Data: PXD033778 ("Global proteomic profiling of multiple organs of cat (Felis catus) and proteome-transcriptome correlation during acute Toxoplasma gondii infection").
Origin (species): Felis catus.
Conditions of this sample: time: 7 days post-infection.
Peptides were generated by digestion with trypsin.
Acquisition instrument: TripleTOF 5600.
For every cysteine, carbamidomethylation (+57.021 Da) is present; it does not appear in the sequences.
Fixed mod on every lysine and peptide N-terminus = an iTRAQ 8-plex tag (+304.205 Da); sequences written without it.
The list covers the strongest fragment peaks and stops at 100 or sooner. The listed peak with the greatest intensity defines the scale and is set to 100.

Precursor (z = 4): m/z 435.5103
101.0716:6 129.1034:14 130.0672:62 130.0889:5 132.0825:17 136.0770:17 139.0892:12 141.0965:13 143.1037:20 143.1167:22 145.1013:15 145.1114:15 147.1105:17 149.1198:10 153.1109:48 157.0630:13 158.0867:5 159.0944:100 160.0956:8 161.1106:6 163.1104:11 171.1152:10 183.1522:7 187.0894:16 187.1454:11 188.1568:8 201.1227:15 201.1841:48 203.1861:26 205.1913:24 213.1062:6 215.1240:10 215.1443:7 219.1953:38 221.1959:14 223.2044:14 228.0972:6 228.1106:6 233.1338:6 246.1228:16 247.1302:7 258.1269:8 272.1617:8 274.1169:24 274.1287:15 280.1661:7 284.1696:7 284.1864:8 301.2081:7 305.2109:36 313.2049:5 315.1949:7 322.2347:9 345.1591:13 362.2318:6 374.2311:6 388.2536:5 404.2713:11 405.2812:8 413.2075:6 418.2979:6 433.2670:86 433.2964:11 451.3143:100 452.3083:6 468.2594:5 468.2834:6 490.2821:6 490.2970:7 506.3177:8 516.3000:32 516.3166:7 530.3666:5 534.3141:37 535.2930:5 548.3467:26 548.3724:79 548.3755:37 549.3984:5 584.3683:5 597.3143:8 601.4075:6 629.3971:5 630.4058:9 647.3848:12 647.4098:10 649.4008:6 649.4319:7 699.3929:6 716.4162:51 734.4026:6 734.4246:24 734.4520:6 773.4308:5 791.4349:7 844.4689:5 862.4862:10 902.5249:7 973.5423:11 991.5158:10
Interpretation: QTLSWAVTPK (prob. 0.99)
PTMs: only the fixed ones | Monoisotopic mass: 1738.0239 Da | Precursor error: -6.8 ppm | Backbone bonds with an ion: 7 of 9 | Source protein: Alpha-2-macroglobulin (A2M, A0ABI7YCN6) | Position in protein: 844-853 | Taxon: Felis catus | Stretches of unproven order: W5-V7
Identified fragments: Imm-Q 101.0716; Imm-W 159.0944; Imm-W 13C 160.0956; intact tag 305.2109; a1 405.2812; b1 433.2670; y1 451.3143; a2 506.3177; b2-H2O 516.3000; b2 534.3141; y2 548.3724; b3-H2O 629.3971; b3 647.4098; y3 649.4008; b4-H2O 716.4162; b4 734.4246; b6-H2O 973.5423